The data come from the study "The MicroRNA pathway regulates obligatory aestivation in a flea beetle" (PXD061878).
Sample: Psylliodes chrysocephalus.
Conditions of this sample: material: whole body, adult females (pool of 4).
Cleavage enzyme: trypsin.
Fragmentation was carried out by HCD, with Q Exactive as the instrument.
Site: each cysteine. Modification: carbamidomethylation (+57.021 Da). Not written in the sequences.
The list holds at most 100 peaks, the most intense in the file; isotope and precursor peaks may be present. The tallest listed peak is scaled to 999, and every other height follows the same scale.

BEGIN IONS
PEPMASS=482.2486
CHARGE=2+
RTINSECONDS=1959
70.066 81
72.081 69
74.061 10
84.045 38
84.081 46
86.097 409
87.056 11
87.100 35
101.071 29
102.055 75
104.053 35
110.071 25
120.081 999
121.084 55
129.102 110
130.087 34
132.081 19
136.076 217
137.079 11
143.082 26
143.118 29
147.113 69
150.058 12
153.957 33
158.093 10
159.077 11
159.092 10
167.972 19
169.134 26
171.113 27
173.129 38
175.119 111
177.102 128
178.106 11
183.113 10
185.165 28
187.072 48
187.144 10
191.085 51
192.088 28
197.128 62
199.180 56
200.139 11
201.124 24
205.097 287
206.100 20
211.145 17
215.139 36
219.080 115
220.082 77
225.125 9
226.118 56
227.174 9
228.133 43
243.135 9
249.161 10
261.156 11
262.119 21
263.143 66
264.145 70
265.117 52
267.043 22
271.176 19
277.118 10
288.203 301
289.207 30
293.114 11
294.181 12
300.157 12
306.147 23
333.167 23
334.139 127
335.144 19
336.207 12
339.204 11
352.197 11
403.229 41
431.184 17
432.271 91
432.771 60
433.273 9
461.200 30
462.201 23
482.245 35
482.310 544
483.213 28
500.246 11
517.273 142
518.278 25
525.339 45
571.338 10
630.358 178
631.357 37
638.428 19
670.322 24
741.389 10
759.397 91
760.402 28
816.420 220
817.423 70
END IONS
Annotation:
84.045 immonium E-H2O
86.097 immonium L/I
87.056 immonium N
87.100 immonium L/I isotope
102.055 immonium E
120.081 immonium F
121.084 immonium F isotope
158.093 y1-NH3
159.077 internal GE-CO
175.119 y1
177.102 a2
178.106 a2 isotope
187.072 internal GE
200.139 internal LN-CO
205.097 b2
206.100 b2 isotope
215.139 internal EL-CO
225.125 internal EL-H2O
228.133 internal LN
243.135 internal EL
271.176 y2-NH3
288.203 y2
289.207 y2 isotope
300.157 internal GEL
306.147 a3
334.139 b3
335.144 b3 isotope
403.229 y3
482.245 precursor++
500.246 y4-NH3
517.273 y4
518.278 y4 isotope
630.358 y5
631.357 y5 isotope
741.389 y6-H2O
759.397 y6
760.402 y6 isotope
816.420 y7
817.423 y7 isotope
Top hit: FGELNDLR
Match probability: 99%
Modified residues: none
Matched intensity: 58%
Bonds covered: 7 of 7
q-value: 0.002
Protein match: Myosin heavy chain, muscle (PSYICH_LOCUS1747, A0A9P0CBR1)
Location: 1222-1229
Precursor neutral mass: 962.483 Da
Cleavage: one end was not made by the enzyme